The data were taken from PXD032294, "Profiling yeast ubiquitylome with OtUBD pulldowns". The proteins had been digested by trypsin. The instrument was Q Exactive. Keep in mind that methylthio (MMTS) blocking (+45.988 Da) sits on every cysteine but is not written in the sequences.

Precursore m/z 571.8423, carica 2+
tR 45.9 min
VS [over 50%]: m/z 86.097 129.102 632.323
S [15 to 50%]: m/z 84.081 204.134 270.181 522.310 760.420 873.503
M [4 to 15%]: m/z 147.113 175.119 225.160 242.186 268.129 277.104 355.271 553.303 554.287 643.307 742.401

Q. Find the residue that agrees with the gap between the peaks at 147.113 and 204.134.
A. The gap equals 57.021 and corresponds to glycine (G), which has a residue mass of 57.021.

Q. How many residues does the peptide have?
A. Number of residues: 11.

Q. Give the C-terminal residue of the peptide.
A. Lysine [K].

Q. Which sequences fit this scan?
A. VGIIKPTTEGK
Confidence: 99%

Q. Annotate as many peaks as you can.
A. y1 (147.113), y2 (204.134), y6 (632.323), y7 (760.420), y8 (873.503), y10 2+ (522.310), b3 (270.181), a2 (129.102), a3 (242.186), int IIK (355.271), imm. K-NH3 (84.081), imm. L/I (86.097)

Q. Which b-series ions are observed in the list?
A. b3.